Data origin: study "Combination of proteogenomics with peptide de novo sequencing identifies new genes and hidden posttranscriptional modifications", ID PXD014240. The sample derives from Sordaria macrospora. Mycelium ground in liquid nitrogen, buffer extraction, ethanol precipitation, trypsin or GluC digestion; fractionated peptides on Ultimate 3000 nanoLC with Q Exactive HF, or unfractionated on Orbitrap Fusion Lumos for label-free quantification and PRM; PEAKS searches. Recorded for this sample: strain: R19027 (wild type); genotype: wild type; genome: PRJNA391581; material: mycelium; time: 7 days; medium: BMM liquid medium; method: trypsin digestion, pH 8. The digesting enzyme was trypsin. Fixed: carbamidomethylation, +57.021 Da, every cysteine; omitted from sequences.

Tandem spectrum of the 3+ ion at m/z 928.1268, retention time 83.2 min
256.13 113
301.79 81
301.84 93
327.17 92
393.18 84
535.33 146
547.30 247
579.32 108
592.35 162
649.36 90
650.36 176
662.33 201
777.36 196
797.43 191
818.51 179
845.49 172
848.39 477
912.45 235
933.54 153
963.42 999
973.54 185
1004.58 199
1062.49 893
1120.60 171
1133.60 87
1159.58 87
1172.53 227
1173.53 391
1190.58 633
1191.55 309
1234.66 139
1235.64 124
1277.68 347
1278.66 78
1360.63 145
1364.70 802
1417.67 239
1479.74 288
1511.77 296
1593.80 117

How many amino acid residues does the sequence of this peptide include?
Residues: 25.

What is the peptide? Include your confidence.
VLEHIGPVQFNMGGIQVDADDMLQR (confidence 99%)

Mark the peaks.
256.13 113 ?
301.79 81 ?
301.84 93 ?
327.17 92 ?
393.18 84 ?
535.33 146 ?
547.30 247 y4
579.32 108 ?
592.35 162 b5
649.36 90 b6
650.36 176 ?
662.33 201 y5
777.36 196 y6
797.43 191 ?
818.51 179 ?
845.49 172 b8
848.39 477 y7
912.45 235 ?
933.54 153 ?
963.42 999 y8
973.54 185 b9
1004.58 199 ?
1062.49 893 y9
1120.60 171 b10
1133.60 87 ?
1159.58 87 ?
1172.53 227 y10-H2O
1173.53 391 y10-NH3
1190.58 633 ?
1191.55 309 ?
1234.66 139 b11
1235.64 124 ?
1277.68 347 ?
1278.66 78 ?
1360.63 145 y12
1364.70 802 ?
1417.67 239 y13
1479.74 288 b14
1511.77 296 ?
1593.80 117 ?
Apparently also in the isolation window: GTESALM[Oxidation]IIKPTADDAEKYYNGNDWDFASAFVR/4 at m/z 928.69, with 579.32 is y5, 650.36 is y6, 797.43 is y7, 912.45 is y8